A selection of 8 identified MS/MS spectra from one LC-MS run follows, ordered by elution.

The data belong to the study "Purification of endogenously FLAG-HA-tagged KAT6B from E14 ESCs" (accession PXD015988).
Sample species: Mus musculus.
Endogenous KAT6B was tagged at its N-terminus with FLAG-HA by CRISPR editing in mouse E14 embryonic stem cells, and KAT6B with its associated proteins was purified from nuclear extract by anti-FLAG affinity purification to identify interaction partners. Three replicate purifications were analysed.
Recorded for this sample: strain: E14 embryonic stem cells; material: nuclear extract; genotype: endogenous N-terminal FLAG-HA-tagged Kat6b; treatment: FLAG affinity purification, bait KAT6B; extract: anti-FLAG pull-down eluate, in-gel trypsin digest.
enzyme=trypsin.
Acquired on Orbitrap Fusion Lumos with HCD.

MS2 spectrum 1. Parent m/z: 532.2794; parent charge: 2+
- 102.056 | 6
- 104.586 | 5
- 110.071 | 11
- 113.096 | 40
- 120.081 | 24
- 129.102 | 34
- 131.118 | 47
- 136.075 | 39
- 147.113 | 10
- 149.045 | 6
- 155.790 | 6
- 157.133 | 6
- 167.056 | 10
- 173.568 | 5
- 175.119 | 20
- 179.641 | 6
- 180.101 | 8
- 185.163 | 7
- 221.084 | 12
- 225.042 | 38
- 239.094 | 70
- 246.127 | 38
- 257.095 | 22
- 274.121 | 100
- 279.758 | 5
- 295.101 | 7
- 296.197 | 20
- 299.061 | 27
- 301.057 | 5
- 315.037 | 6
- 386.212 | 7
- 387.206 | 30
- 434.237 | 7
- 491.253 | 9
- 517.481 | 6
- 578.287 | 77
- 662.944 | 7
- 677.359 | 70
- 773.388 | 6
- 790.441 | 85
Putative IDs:
  LC[Carbamidomethyl]LVSGTTGR, 99%
Monoisotopic mass: 1062.5492 Da
Marked peaks:
175.119: y1
246.127: a2
274.121: b2
387.206: b3
434.237: y4
491.253: y5
578.287: y6
677.359: y7
790.441: y8

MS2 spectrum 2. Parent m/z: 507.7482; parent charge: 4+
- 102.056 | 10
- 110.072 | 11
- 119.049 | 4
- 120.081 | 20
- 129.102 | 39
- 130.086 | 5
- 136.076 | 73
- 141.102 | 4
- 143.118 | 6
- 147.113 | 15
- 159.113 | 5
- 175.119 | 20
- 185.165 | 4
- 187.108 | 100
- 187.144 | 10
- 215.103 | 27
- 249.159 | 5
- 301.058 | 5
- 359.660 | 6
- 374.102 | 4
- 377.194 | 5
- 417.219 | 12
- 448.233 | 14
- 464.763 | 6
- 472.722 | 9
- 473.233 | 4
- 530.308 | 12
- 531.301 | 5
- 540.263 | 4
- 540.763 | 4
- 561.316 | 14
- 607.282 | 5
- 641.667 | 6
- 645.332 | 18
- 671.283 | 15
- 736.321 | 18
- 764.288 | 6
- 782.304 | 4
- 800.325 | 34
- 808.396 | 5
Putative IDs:
  KNHIC[Carbamidomethyl]QYYIYDLQNR, 90%
Monoisotopic mass: 2026.9683 Da
Marked peaks:
110.072: imm. H
136.076: imm. Y
175.119: y1
417.219: y3
472.722: b7++
530.308: y4
645.332: y5
808.396: y6

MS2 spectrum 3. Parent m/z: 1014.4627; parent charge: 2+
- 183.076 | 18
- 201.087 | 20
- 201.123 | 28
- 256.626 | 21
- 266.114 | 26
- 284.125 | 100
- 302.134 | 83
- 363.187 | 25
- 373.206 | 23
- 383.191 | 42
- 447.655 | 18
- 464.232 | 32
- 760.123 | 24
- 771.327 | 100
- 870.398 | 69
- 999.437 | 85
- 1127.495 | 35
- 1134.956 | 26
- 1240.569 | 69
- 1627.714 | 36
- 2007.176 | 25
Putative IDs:
  EATVGNDTLQEVC[Carbamidomethyl]FTSEK, 99%
Monoisotopic mass: 2026.9154 Da
Marked peaks:
183.076: b2-H2O
201.087: b2
201.123: int TV
284.125: b3-H2O
302.134: b3
363.187: y3
383.191: b4-H2O
464.232: y4
771.327: y6
870.398: y7
999.437: y8
1127.495: y9
1240.569: y10
1627.714: y14

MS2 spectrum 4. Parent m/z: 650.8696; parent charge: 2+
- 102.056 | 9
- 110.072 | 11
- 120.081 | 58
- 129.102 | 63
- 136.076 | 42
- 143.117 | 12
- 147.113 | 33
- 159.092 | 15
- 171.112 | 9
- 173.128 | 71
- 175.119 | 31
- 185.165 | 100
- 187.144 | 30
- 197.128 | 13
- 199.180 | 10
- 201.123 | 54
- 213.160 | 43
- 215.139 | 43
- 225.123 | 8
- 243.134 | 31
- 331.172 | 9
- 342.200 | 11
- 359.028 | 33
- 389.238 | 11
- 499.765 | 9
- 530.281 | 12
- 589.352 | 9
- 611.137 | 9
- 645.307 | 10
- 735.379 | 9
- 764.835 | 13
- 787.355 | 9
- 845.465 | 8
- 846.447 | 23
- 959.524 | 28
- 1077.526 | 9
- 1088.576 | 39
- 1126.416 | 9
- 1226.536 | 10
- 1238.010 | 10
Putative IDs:
  LVELEQSILEK, 99%
Monoisotopic mass: 1299.7286 Da
Marked peaks:
129.102: y1-H2O
147.113: y1
185.165: a2
213.160: b2
342.200: b3
389.238: y3
589.352: y5
846.447: y7
959.524: y8
1088.576: y9

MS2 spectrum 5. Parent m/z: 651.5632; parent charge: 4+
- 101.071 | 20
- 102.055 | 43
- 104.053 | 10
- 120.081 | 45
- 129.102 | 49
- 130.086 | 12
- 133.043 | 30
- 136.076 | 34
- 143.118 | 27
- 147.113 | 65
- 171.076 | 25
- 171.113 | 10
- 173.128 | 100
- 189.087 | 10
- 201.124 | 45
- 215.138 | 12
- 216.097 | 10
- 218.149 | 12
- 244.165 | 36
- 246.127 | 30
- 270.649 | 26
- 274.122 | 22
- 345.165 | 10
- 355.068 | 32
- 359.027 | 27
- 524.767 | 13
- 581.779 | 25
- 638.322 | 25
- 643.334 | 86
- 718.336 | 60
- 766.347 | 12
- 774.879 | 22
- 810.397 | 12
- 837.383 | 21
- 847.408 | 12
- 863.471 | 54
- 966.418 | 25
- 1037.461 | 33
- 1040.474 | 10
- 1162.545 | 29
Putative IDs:
  ESPFHSVAEALC[Carbamidomethyl]LDSLNEKEEAK, 90%
Monoisotopic mass: 2602.2221 Da
Marked peaks:
102.055: a1
120.081: imm. F
129.102: y1-H2O
130.086: y1-NH3
133.043: imm. C(cam)
143.118: int VA-CO
147.113: y1
171.113: int VA
189.087: a2
201.124: y2-NH3
218.149: y2
246.127: int LC[Carbamidomethyl]-CO
274.122: int LC[Carbamidomethyl]
581.779: y10++
638.322: y11++
718.336: y12++
766.347: b7-H2O
774.879: y13++
810.397: y14++
837.383: b8-H2O
847.408: y7
966.418: b9-H2O
1037.461: b10-H2O
1162.545: y10

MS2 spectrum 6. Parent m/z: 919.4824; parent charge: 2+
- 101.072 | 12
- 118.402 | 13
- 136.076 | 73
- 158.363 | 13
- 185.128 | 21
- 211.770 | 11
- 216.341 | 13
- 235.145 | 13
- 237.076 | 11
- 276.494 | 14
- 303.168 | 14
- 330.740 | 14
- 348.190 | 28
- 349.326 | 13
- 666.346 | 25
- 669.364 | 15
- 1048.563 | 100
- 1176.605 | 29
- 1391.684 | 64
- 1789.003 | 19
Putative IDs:
  IAYVSQQPWVFSGTVR, 90%
Monoisotopic mass: 1836.9523 Da
Marked peaks:
101.072: imm. Q
136.076: imm. Y
185.128: b2
348.190: b3
666.346: y6
1048.563: y9
1176.605: y10
1391.684: y12

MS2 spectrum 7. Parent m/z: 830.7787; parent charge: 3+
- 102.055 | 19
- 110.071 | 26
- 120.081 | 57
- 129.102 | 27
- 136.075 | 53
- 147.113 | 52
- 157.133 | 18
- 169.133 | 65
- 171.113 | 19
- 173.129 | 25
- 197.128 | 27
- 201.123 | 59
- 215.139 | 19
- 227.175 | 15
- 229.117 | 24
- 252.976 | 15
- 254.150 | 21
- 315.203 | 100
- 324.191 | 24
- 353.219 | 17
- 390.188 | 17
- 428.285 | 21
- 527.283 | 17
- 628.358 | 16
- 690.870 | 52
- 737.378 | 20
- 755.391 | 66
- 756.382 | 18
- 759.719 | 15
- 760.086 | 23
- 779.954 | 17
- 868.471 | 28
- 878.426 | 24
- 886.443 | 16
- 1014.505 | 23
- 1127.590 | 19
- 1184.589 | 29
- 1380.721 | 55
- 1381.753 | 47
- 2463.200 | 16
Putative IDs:
  EVLAEAAAILEPVGLQEEAELPAK, 90%
Monoisotopic mass: 2489.3265 Da
Marked peaks:
102.055: a1
129.102: y1-H2O
147.113: y1
169.133: int PV-CO
171.113: int GL
197.128: int PV
201.123: a2
227.175: int IL
229.117: b2
254.150: int PVG
315.203: y3
324.191: b3-H2O
428.285: y4
628.358: y6
690.870: y13++
737.378: b8-H2O
755.391: b8
868.471: b9
886.443: y8
1014.505: y9
1127.590: y10
1380.721: y13

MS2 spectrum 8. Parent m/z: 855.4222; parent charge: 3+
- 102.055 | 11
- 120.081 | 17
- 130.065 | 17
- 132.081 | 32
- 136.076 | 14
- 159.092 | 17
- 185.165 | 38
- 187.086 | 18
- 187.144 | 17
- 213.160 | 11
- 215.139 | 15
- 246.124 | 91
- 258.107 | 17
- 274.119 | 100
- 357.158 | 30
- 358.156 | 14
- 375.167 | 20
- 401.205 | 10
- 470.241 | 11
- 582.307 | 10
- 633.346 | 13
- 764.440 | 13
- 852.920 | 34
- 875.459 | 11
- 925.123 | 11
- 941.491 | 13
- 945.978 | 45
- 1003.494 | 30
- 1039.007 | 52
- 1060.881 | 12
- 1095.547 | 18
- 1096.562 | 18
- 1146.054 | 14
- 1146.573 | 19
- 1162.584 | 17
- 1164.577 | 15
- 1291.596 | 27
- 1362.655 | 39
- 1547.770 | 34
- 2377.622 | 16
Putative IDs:
  SWTLADSVSAALAESAEELGSWRK, 90%
Monoisotopic mass: 2563.2554 Da
Marked peaks:
102.055: imm. E
159.092: imm. W
187.144: int TL-CO
215.139: int TL
246.124: a2
274.119: b2
357.158: b3-H2O
375.167: b3
401.205: int TLAD
470.241: b4-H2O
633.346: y5
852.920: y16++
875.459: y7
945.978: y18++
1003.494: y19++
1039.007: y20++
1095.547: y21++
1162.584: y10
1362.655: y12